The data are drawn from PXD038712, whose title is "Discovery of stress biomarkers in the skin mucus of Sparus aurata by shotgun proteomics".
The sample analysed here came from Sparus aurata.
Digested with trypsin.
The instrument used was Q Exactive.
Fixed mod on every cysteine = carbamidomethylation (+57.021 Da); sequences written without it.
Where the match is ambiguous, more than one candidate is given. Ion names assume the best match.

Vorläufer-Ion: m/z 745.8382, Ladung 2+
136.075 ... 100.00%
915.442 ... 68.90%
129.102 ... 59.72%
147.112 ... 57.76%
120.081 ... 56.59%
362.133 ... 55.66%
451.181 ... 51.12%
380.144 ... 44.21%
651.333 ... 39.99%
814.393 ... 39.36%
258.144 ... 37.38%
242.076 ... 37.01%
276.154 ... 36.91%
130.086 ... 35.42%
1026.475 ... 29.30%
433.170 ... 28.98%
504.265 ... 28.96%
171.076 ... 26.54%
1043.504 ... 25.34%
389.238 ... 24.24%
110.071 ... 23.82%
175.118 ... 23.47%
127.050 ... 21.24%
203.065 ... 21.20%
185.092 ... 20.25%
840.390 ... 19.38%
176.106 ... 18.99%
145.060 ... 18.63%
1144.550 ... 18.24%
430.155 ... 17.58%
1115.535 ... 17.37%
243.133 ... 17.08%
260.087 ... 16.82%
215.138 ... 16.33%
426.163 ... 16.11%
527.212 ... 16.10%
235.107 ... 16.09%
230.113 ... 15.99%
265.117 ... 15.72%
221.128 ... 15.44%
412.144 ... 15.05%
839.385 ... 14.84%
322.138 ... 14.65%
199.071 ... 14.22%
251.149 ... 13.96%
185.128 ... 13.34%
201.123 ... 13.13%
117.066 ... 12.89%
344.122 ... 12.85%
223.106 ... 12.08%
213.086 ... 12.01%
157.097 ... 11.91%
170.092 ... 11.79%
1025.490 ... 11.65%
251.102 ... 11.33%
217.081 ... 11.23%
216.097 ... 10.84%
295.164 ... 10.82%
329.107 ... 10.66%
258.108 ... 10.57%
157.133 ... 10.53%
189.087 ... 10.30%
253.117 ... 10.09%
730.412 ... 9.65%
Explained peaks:
117.066,a2+
120.081,immonium F
127.050,b2-H2O+
129.102,y1-H2O+
130.086,y1-NH3+
136.075,immonium Y
145.060,b2+
147.112,y1+
171.076,int. ST-H2O
189.087,int. ST
203.065,int. SD
215.138,int. IE-CO
230.113,int. TQ
242.076,b3-H2O+
243.133,int. IE
258.144,y2-H2O+
260.087,b3+
265.117,int. TY
276.154,y2+
329.107,b4-H2O+
389.238,y3+
426.163,int. YFD
430.155,b5-H2O+
504.265,y4+
527.212,int. TYFD
651.333,y5+
814.393,y6+
915.442,y7+
1025.490,y8-H2O+
1026.475,y8-NH3+
1043.504,y8+
1144.550,y9+
Potential peptides:
1. GSDSTQTYFDIEK - near certain
Modified residues: none | Calculated mass: 1489.6573 Da | Backbone bonds with an ion: 11 of 12 | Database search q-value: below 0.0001 | From protein: ATP synthase peripheral stalk subunit F6, mitochondrial (LOC115587996, A0A671TLB0) | Location: 47-59 | Organism: Sparus aurata | Observed mass: 1489.662 Da